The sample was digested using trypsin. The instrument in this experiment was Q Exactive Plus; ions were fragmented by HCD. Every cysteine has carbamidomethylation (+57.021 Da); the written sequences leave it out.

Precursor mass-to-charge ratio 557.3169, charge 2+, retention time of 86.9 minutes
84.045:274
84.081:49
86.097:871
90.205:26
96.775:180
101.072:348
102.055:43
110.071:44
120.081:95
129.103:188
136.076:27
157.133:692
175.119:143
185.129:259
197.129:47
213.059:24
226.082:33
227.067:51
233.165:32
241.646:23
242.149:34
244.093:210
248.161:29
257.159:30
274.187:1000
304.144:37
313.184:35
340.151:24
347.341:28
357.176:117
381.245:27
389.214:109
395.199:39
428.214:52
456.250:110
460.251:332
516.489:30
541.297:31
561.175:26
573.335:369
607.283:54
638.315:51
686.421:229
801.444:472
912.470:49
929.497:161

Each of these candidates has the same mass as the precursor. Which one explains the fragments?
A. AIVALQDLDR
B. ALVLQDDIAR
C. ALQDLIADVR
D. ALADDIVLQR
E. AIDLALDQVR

The answer is ALQDLIADVR, option C. b and y ions matched to peaks: 3 for A, 3 for B, 12 for C, 3 for D and 4 for E.

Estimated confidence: 0.99
Interpreted peaks: 175.119 -> y(1) | 274.187 -> y(2) | 389.214 -> y(3) | 460.251 -> y(4) | 573.335 -> y(5) | 686.421 -> y(6) | 801.444 -> y(7) | 929.497 -> y(8) | 185.129 -> b(2) | 313.184 -> b(3) | 428.214 -> b(4) | 541.297 -> b(5) | 257.159 -> y(2)-NH3 | 912.470 -> y(8)-NH3 | 456.250 -> y(8)-H2O^2 | 157.133 -> a(2) | 242.149 -> internal LQ | 244.093 -> internal QD | 357.176 -> internal LQD | 84.045 -> immonium Q-NH3 | 86.097 -> immonium L/I | 101.072 -> immonium Q